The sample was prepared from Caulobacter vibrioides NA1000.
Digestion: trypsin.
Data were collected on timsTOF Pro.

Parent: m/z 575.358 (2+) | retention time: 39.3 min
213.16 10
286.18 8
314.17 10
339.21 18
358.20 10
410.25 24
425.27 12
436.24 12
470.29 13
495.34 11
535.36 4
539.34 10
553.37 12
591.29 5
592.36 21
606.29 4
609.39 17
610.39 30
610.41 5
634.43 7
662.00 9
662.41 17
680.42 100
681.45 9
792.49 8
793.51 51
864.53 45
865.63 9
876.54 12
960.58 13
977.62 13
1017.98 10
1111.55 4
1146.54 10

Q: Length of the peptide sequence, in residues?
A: Number of residues: 11.

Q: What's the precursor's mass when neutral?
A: M = (m/z − 1.00728) × 2 = 1148.701 Da.

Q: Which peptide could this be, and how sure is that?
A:
1) TAIALAALLHR, high

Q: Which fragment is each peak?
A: {"y6": 680.42, "y7": 793.51, "y8": 864.53, "y5-NH3": 592.36, "b4-H2O": 339.21, "y5": 609.39, "b5": 470.29, "y9-NH3": 960.58, "y9": 977.62, "b3": 286.18}

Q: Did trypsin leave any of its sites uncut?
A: None.

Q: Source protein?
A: DUF2855 domain-containing protein (CCNA_03186, A0A0H3CCH5), residues 198 to 208.

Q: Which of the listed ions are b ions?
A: b3 and b5.